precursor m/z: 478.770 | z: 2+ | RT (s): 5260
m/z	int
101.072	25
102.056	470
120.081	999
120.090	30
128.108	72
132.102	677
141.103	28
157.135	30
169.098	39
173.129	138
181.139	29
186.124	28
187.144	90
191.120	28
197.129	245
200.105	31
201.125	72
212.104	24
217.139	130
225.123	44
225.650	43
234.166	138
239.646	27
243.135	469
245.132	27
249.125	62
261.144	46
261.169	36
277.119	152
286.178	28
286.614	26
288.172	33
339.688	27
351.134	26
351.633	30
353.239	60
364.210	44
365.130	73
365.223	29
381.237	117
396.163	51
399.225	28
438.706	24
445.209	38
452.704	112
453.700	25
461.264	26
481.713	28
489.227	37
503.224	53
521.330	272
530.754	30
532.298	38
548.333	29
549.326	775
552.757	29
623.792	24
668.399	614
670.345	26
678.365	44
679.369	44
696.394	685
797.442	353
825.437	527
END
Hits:
* AR[Label:13C(6)]FPAFEL, 99%
Matched intensity: 79%
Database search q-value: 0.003
Observed mass: 955.525 Da
Ions assigned:
102.056 E immonium
120.081 F immonium
132.102 y1
141.103 int PA-CO
169.098 int PA
217.139 b2-NH3
234.166 b2
239.646 b4²⁺
243.135 y2-H2O
249.125 int FE-CO
261.144 y2
277.119 int FE
353.239 a3
364.210 b3-NH3
381.237 b3
445.209 int PAFE
461.264 b4-NH3
521.330 a5
532.298 b5-NH3
549.326 b5
668.399 a6
679.369 b6-NH3
696.394 b6
797.442 a7
825.437 b7

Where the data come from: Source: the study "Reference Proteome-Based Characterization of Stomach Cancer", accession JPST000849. The sample is from Homo sapiens. Quantitative proteomic characterization of stomach (gastric) cancer cell lines using a SILAC-labelled reference proteome as an internal standard. Several gastric cancer cell lines (SNU-1, SNU-5, SNU-16, MKN-45, MKN-74) were analysed with replicates and peptide fractionation. The proteins were cleaved with trypsin. For these measurements the instrument was Q Exactive and fragmentation was done by HCD.